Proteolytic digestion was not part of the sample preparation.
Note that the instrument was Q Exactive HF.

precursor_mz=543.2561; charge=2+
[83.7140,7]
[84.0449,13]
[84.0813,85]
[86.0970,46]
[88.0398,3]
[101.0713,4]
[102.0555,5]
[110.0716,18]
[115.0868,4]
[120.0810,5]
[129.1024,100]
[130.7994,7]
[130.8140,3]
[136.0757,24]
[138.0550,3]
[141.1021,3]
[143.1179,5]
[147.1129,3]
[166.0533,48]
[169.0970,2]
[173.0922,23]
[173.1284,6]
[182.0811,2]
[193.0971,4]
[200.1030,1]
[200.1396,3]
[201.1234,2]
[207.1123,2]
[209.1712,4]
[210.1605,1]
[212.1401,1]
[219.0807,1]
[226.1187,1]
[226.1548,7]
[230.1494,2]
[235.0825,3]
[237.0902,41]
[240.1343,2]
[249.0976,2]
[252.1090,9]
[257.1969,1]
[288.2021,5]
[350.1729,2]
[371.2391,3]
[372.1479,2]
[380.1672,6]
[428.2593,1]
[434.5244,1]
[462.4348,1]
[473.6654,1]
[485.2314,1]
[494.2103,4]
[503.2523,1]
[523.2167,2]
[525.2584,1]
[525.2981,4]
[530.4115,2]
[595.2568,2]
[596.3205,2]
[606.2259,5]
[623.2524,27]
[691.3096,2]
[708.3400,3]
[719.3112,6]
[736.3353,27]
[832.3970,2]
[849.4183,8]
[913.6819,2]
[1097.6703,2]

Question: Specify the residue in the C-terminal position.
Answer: It is methionine (M).

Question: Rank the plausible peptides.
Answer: NHQNEIIAM[Oxidation] (99%)

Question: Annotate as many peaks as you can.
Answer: 84.0449 = imm. E-H2O, 86.0970 = imm. L/I, 101.0713 = imm. Q, 102.0555 = imm. E, 110.0716 = imm. H, 166.0533 = y1, 173.0922 = y2-CH4SO, 219.0807 = y2-H2O, 235.0825 = b2-NH3, 237.0902 = y2, 252.1090 = b2, 350.1729 = y3, 372.1479 = internal-QNE, 380.1672 = b3, 485.2314 = internal-QNEI, 494.2103 = b4, 595.2568 = a5, 606.2259 = b5-NH3, 623.2524 = b5, 708.3400 = a6, 719.3112 = b6-NH3, 736.3353 = b6, 832.3970 = b7-NH3, 849.4183 = b7

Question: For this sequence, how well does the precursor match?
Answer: Using the theoretical m/z of 543.2558, one obtains an error of +0.5 ppm.